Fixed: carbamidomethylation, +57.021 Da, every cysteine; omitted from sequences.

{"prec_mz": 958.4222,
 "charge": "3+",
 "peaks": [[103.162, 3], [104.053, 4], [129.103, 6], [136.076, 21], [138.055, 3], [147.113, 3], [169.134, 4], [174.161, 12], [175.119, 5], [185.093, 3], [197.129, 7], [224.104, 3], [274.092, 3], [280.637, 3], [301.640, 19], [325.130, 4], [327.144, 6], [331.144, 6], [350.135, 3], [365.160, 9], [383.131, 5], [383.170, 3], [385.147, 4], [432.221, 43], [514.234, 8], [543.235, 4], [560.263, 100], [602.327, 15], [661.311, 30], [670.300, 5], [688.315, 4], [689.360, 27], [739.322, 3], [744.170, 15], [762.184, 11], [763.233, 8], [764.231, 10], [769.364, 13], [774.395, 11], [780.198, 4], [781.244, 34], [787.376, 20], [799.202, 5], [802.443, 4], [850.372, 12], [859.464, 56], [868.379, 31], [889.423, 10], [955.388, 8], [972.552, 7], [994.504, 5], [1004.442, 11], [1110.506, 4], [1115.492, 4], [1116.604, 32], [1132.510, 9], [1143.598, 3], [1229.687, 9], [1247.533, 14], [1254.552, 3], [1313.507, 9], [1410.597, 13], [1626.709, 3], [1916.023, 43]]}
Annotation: 175.119 -> y1 +R; 560.263 -> y4 +PCQ; 280.637 -> y4++; 661.311 -> y5 +T; 774.395 -> y6 +L; 889.423 -> y7 +D; 1004.442 -> y8 +D; 1132.510 -> y9 +Q; 1247.533 -> y10 +D; 1410.597 -> y11 +Y; 688.315 -> b7; 787.376 -> b8 +V; 543.235 -> y4-NH3; 1115.492 -> y9-NH3; 670.300 -> b7-H2O; 769.364 -> b8-H2O; 331.144 -> int CGL; 350.135 -> int GEY; 514.234 -> int PVMGE; 104.053 -> imm. M; 136.076 -> imm. Y
Best match: TAGQCGLVPVMGEYYDQDDLTPCQR - fairly confident, 90%
Monoisotopic mass: 2872.2466 Da
Error: -0.6 ppm
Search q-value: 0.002
Measured neutral mass: 2872.245 Da
Termini: one end was not made by the enzyme
Order taken from the database: T1-L7, P9-Y14, P22-Q24

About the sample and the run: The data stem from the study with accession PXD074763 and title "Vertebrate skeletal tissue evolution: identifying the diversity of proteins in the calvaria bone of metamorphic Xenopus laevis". The origin of the sample is Xenopus laevis. The sample: material: calvaria bone (frontoparietal); time: stage NF60 (metamorphic tadpole). Enzyme used for proteolysis: trypsin. The mass spectrometer used for acquisition was Q Exactive HF-X. Where isotope peaks gave a fragment's charge, it was converted to its singly charged m/z.